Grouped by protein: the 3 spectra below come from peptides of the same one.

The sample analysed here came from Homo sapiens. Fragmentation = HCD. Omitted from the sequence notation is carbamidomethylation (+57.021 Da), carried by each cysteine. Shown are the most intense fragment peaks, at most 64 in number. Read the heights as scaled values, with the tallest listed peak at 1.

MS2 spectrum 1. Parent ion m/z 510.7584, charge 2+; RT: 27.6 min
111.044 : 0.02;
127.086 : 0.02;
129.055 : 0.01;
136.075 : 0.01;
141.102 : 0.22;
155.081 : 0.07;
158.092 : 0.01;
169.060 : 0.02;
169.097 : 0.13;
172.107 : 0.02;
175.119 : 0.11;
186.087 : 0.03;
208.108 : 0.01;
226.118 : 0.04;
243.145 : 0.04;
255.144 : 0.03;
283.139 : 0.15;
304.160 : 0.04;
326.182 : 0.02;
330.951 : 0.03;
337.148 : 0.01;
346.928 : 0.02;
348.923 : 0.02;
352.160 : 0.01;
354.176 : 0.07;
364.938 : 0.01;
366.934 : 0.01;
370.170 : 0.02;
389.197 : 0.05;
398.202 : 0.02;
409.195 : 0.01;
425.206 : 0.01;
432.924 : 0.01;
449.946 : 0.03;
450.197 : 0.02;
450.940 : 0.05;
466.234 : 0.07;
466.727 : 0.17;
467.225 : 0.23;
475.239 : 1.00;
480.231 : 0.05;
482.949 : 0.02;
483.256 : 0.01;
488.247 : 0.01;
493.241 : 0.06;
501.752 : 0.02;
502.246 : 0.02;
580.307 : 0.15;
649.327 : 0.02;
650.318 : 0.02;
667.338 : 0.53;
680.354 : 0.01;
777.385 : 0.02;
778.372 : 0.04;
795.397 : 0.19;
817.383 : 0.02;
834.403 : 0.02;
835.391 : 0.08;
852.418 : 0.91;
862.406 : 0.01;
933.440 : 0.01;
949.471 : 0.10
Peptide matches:
1) APGQSLYER - confident
Peak labels: y1 = 175.119, y2 = 304.160, y3 = 467.225, y4 = 580.307, y5 = 667.338, y6 = 795.397, y6++ = 398.202, y7 = 852.418, y8 = 949.471, y8++ = 475.239, b2 = 169.097, b3 = 226.118, b4 = 354.176, y1-NH3 = 158.092, y3-NH3 = 450.197, y5-H2O = 649.327, y5-NH3 = 650.318, y6-H2O = 777.385, y6-NH3 = 778.372, y6-H2O++ = 389.197, y7-H2O = 834.403, y7-NH3 = 835.391, y8-H2O++ = 466.234, y8-NH3++ = 466.727, b3-H2O = 208.108, b4-NH3 = 337.148, a2 = 141.102, a4 = 326.182, p-H2O++ = 501.752, p-NH3++ = 502.246, int PG-CO = 127.086, int PG = 155.081, int GQ = 186.087, int PGQ = 283.139, int PGQS = 370.170, int PGQSL = 483.256, immonium Y = 136.075

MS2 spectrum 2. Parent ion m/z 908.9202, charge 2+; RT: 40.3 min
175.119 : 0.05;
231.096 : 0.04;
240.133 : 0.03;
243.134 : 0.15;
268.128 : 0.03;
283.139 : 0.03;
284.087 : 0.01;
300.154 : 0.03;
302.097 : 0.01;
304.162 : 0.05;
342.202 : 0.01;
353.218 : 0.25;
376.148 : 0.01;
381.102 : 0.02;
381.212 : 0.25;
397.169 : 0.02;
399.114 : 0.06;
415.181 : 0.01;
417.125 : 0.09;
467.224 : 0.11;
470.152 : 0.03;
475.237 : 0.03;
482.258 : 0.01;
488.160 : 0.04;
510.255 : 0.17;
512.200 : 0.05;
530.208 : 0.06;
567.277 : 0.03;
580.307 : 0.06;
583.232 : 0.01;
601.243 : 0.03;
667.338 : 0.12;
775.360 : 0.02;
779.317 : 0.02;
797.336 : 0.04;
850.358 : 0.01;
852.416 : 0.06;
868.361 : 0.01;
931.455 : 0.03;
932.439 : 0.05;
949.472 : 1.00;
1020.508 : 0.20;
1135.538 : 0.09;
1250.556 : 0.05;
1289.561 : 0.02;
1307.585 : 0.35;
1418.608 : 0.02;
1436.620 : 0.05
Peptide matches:
1) [Gln->pyro-Glu]-QGVLEGDDAPGQSLYER - confident
Peak labels: y1 = 175.119, y2 = 304.162, y3 = 467.224, y4 = 580.307, y5 = 667.338, y7 = 852.416, y8 = 949.472, y8++ = 475.237, y9 = 1020.508, y10 = 1135.538, y11 = 1250.556, y12 = 1307.585, y13 = 1436.620, y14++ = 775.360, b3 = 268.128, b4 = 381.212, b5 = 510.255, b6 = 567.277, b8 = 797.336, b9 = 868.361, y8-H2O = 931.455, y8-NH3 = 932.439, y12-H2O = 1289.561, y13-H2O = 1418.608, b8-H2O = 779.317, b9-H2O = 850.358, a3 = 240.133, a4 = 353.218, a5 = 482.258, int LE = 243.134, int PGQ = 283.139, int EGD-H2O = 284.087, int LEG = 300.154, int EGD = 302.097, int VLE = 342.202, int LEGD = 415.181, int EGDD = 417.125

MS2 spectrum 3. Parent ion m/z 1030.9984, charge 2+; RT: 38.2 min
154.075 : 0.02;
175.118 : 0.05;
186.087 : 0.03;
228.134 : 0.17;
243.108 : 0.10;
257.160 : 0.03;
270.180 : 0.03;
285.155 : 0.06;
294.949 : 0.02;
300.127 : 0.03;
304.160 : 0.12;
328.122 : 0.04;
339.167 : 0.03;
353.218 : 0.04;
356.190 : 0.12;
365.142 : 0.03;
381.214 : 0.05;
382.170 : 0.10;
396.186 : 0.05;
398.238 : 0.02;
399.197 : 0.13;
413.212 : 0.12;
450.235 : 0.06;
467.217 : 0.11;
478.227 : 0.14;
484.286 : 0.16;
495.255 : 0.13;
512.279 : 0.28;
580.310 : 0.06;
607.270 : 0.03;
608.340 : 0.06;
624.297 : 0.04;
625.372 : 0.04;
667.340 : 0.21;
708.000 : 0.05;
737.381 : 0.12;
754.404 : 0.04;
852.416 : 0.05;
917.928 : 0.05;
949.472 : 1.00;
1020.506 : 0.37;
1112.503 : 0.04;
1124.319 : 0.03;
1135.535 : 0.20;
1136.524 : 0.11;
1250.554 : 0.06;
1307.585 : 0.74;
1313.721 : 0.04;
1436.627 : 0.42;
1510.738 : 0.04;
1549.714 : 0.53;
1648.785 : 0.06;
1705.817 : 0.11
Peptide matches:
1) LNQGVLEGDDAPGQSLYER - confident
Peak labels: y1 = 175.118, y2 = 304.160, y3 = 467.217, y4 = 580.310, y5 = 667.340, y7 = 852.416, y8 = 949.472, y9 = 1020.506, y10 = 1135.535, y11 = 1250.554, y12 = 1307.585, y13 = 1436.627, y14 = 1549.714, y15 = 1648.785, y16 = 1705.817, b2 = 228.134, b3 = 356.190, b4 = 413.212, b5 = 512.279, b6 = 625.372, b7 = 754.404, b11 = 1112.503, b3-NH3 = 339.167, b4-NH3 = 396.186, b5-NH3 = 495.255, b6-NH3 = 608.340, b7-NH3 = 737.381, a5 = 484.286, int QG = 186.087, int NQ = 243.108, int GVL = 270.180, int QGV = 285.155, int NQG = 300.127, int QGVL = 398.238, int NQGV = 399.197

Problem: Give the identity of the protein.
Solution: Inactive peptidyl-prolyl cis-trans isomerase FKBP6 (FKBP6, O75344).

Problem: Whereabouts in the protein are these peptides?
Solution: LNQGVLEGDDAPGQSLYER (6-24), QGVLEGDDAPGQSLYER (8-24), APGQSLYER (16-24).

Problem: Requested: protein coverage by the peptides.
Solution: They cover 19 of 327 residues (6%).